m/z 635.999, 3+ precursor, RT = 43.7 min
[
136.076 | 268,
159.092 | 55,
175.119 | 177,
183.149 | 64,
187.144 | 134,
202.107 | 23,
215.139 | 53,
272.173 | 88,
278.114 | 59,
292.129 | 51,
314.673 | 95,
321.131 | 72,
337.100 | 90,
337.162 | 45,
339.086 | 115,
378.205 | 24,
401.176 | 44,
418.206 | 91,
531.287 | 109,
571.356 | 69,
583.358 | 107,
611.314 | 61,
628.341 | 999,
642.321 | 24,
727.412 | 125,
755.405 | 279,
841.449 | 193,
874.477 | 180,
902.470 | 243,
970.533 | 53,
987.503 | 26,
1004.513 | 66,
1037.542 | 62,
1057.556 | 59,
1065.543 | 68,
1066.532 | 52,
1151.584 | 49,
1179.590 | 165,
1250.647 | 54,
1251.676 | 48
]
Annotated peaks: y1 (175.119) | y3 (418.206) | y4 (531.287) | y5 (628.341) | y5++ (314.673) | y6 (727.412) | y7 (841.449) | y8 (1004.513) | y9 (1151.584) | b5 (583.358) | b6 (755.405) | b6++ (378.205) | b7 (902.470) | b8 (1065.543) | b9 (1179.590) | y3-NH3 (401.176) | y5-NH3 (611.314) | y8-NH3 (987.503) | a7 (874.477) | a8 (1037.542) | internal YN (278.114) | Imm-Y (136.076)
Peptide: VRDVLD[Carbamidomethyl]FYNVPIQDR (confidence 75%); or [Carbamidomethyl]-VRDVLDFYNVPIQDR (confidence 10%)

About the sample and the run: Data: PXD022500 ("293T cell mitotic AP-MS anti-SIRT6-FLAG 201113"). Taxon: Homo sapiens. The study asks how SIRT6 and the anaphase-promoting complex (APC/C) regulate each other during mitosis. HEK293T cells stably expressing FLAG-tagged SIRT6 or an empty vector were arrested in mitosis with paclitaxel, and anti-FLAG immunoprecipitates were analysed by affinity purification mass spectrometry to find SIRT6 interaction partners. Sample details: strain: HEK293T; material: cells; treatment: paclitaxel (mitotic arrest); time: mitosis; medium: DMEM with 10% fetal bovine serum; extract: anti-FLAG immunoprecipitation, in-gel digest. For digestion, trypsin was used. Acquisition details: instrument Q Exactive HF, fragmentation HCD.